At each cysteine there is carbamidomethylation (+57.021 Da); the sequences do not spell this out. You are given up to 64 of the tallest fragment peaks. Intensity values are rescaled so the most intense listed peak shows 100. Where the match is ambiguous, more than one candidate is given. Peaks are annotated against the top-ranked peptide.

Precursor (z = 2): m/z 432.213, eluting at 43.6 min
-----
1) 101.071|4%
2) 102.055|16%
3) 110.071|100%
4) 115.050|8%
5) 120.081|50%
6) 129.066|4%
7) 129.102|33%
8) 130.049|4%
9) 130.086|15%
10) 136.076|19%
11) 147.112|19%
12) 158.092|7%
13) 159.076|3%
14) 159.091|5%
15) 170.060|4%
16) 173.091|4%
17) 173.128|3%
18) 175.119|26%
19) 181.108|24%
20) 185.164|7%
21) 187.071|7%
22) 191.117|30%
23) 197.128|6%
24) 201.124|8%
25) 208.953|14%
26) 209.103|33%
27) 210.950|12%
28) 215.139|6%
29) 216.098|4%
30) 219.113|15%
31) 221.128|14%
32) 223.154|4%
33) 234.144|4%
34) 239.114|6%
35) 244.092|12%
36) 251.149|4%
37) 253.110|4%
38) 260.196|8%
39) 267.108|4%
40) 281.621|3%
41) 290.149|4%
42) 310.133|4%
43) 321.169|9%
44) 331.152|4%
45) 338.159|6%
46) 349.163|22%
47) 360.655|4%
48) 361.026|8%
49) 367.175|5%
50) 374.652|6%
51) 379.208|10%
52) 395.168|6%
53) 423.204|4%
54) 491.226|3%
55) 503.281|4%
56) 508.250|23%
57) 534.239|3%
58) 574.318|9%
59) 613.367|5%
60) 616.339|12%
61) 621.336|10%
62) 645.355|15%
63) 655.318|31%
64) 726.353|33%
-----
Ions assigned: y1 175.119, y4 508.250, y5 655.318, y6 726.353, b2 209.103, y1-NH3 158.092, y4-NH3 491.226, b3-H2O 338.159, a2 181.108, precursor-H2O 2+ 423.204, int GE-CO 159.076, int GE 187.071, int AF-CO 191.117, int AF 219.113, E immonium 102.055, H immonium 110.071, F immonium 120.081
Potential peptides:
#1 HAFFGER (0.95)
Elemental formula: C40H54N12O10
Calculated mass: 862.4086 Da
Matched intensity: 52%
Bonds covered: 4 of 6
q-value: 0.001
Residues whose order the peaks leave open: F4-E6

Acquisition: Protease: trypsin. Data were collected with HCD fragmentation on Q Exactive HF.